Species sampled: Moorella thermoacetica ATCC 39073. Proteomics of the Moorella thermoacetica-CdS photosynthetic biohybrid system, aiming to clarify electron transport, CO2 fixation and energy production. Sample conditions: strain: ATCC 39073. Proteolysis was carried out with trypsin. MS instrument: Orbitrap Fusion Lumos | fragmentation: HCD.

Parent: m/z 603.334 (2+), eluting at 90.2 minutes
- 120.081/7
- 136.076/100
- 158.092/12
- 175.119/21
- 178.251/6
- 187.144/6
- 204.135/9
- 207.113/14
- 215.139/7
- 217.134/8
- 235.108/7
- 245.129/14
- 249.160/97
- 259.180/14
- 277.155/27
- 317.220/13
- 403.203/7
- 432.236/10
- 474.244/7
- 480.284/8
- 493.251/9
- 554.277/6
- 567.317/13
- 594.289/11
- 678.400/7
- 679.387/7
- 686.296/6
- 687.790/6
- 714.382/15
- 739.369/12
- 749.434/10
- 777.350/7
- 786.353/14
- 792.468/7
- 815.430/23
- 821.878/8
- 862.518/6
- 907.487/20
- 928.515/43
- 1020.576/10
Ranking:
  YILTFSYLGK as its M+1 isotope (confidence 90%)
Elemental formula: C60H89N11O15; Precursor neutral mass: 1204.653 Da (M+1 peak); Order taken from the database: Y1-I2, G9-K10
Labelled peaks: [(120.081, "F immonium"), (136.076, "Y immonium"), (187.144, "int LT-CO"), (204.135, "y2"), (207.113, "int FS-CO"), (215.139, "int LT"), (235.108, "int FS"), (249.160, "a2"), (277.155, "b2"), (317.220, "y3"), (480.284, "y4"), (567.317, "y5"), (714.382, "y6"), (815.430, "y7"), (928.515, "y8")]